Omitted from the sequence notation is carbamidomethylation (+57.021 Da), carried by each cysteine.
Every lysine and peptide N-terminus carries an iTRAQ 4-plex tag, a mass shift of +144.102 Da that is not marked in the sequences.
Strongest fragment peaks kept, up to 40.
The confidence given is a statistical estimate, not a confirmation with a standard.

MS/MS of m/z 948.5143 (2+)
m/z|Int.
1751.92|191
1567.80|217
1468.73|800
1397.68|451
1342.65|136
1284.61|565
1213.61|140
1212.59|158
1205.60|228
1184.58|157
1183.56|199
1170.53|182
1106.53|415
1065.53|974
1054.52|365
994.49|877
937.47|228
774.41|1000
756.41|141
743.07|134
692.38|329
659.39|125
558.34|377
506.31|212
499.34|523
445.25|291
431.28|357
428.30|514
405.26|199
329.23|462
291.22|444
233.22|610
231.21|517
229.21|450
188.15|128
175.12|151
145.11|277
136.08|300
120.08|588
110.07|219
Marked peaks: 175.12 = y1 +R; 1054.52 = y10; 1183.56 = y11 +E; 1284.61 = y12 +T; 1397.68 = y13 +L; 1468.73 = y14 +A; 1567.80 = y15 +V; 329.23 = b2 +AI; 428.30 = b3 +V; 499.34 = b4 +A; 188.15 = a1; 120.08 = Imm-F; 145.11 = intact tag
Sequence: AIVALTESGSTAFEISR [0.90]
Chemical formula: C80[13C]3H138N21[15N]O28; Calculated mass: 1895.0122 Da; Precursor error: +1.0 ppm; Bonds covered: 7 of 16; Order not fixed by the main ion series: A1-I2, S8-S16
Another precursor seems to contribute: VSNLTDYGAFVEIEQGIEGLVHVSEM(ox)DWTNK (4+, m/z 946.97): 291.22 = y1; 405.26 = y2; 445.25 = b3; 506.31 = y3; 558.34 = b4; 659.39 = b5; 692.38 = y4; 774.41 = b6; 937.47 = b7; 994.49 = b8; 1065.53 = b9; 1170.53 = y8

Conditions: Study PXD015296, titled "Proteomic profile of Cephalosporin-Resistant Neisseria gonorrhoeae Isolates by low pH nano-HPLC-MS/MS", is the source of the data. The sample was taken from Neisseria gonorrhoeae. Conditions of this sample: material: cells; medium: GC agar; time: 20 h growth; extract: whole-cell lysate, tryptic peptides; itraq channels: reference strain ATCC 49226 (114) and three cephalosporin-resistant clinical isolates (115, 116, 117). Proteins were subjected to digestion with trypsin. Tandem mass spectra were obtained on Q Exactive.